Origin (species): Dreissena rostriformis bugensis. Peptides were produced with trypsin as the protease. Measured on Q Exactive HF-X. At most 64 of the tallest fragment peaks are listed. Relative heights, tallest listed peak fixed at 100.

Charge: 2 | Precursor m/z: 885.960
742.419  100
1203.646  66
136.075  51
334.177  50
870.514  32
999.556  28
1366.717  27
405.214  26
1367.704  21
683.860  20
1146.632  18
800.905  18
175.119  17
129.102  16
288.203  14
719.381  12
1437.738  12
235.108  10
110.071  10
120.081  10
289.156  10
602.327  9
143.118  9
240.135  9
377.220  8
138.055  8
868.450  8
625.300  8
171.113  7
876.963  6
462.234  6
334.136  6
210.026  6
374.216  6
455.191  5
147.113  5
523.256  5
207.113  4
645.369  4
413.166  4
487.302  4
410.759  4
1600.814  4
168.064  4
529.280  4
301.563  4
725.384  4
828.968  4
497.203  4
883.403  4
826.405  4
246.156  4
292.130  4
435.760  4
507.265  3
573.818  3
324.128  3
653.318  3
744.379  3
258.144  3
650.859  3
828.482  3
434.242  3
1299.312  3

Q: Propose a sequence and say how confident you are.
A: GIYAYGFEKPSAIQAR, probability 99%

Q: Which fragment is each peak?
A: 120.081 immonium F; 136.075 immonium Y; 143.118 a2; 171.113 b2; 175.119 y1; 207.113 internal YA-CO; 235.108 internal YA; 240.135 internal EK-H2O; 246.156 y2; 258.144 internal EK; 292.130 internal AYG; 334.177 b3; 374.216 y3; 377.220 a4; 405.214 b4; 435.760 y8++; 455.191 internal YAYG; 462.234 internal GFEK; 487.302 y4; 497.203 internal YGFE; 573.818 y10++; 602.327 y11++; 625.300 b6; 645.369 y6; 683.860 y12++; 719.381 y13++; 725.384 y7-NH3; 742.419 y7; 800.905 y14++; 870.514 y8; 876.963 parent-H2O++; 883.403 b8-H2O; 999.556 y9; 1146.632 y10; 1203.646 y11; 1366.717 y12; 1437.738 y13; 1600.814 y14

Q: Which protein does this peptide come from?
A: RNA helicase (DPMN_140832, A0A9D4G8B3, Dreissena polymorpha), residues 49 to 64.